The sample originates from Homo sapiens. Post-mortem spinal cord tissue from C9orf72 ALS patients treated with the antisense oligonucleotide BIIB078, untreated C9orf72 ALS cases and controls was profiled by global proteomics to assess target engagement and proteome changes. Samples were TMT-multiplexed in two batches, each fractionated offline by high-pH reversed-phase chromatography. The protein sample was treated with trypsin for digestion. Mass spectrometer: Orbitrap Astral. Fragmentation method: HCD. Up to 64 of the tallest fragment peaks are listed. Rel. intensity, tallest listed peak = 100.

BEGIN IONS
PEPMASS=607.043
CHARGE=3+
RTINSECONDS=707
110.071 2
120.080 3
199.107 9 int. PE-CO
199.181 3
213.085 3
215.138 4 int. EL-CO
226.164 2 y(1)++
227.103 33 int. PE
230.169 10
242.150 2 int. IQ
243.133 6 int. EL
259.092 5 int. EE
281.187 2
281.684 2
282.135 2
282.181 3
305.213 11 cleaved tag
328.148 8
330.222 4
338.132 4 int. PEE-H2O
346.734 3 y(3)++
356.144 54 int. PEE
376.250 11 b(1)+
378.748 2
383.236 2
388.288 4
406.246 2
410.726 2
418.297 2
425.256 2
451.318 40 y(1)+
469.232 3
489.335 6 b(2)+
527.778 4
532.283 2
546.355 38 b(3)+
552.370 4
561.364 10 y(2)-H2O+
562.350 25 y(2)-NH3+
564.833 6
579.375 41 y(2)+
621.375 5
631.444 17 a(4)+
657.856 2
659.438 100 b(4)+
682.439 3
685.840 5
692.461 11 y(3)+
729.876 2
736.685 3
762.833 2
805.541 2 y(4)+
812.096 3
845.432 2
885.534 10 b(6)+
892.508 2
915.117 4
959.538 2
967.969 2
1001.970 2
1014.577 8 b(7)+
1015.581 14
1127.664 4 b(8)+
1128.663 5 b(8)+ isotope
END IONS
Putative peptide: (+304.21)-AIGLPEELIQK(+304.21) (very strong)
Modifications: a TMTpro tag on the N-terminus and a TMTpro tag on K11
Formula: C71[13C]14H145N15[15N]4O23
Calculated monoisotopic mass: 1818.1112 Da
Matched intensity: 78%
Bonds covered: 9 of 10
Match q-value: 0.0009
Organism: Homo sapiens